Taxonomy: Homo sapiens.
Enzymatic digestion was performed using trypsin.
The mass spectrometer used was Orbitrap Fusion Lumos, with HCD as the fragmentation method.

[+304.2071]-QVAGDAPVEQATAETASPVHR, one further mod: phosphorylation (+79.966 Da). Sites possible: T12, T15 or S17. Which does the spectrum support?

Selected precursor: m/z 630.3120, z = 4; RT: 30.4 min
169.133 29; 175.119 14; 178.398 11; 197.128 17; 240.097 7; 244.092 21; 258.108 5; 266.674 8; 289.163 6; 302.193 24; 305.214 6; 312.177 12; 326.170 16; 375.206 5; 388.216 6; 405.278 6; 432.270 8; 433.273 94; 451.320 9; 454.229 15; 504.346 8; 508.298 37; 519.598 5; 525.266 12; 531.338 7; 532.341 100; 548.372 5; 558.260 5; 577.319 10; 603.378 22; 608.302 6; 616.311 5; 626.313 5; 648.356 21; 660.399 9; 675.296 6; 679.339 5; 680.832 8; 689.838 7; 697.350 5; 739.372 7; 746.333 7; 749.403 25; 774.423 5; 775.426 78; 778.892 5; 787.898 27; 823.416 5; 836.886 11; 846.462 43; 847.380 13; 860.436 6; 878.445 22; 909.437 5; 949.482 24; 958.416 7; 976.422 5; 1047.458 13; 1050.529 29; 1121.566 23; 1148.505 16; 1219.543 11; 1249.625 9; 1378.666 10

S17 fits y5 at 675.296 and y6 at 746.333; the alternative, T15, fails to. y6 at 746.333, y7 at 847.380 and y9 at 1047.458 will fit S17 but will not fit T12. The peptide is [+304.2071]-QVAGDAPVEQATAETAS[+79.9663]PVHR; the site is S17.

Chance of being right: 99%
Ions assigned: 169.13 (PV-CO internal), 175.12 (y1), 197.13 (PV internal), 240.10 (EQ-H2O internal), 244.09 (AGD internal), 258.11 (EQ internal), 289.16 (y5-H3PO4++), 305.21 (whole tag), 312.18 (y2), 326.17 (PVE internal), 375.21 (y7-H3PO4++), 405.28 (a1), 433.27 (b1), 454.23 (PVEQ internal), 504.35 (a2), 508.30 (y4), 525.27 (PVEQA internal), 532.34 (b2), 558.26 (y15+++), 577.32 (y5-H3PO4), 603.38 (b3), 626.31 (PVEQAT internal), 648.36 (y6-H3PO4), 660.40 (b4), 675.30 (y5), 689.84 (y13-H3PO4++), 739.37 (y14-H3PO4++), 746.33 (y6), 749.40 (y7-H3PO4), 775.43 (b5), 787.90 (y15-H3PO4++), 823.42 (y16-H3PO4++), 836.89 (y15++), 846.46 (b6), 847.38 (y7), 878.45 (y8-H3PO4), 909.44 (y18-H3PO4++), 949.48 (y9-H3PO4), 976.42 (y8), 1047.46 (y9), 1050.53 (y10-H3PO4), 1121.57 (y11-H3PO4), 1148.51 (y10), 1219.54 (y11), 1249.63 (y12-H3PO4), 1378.67 (y13-H3PO4)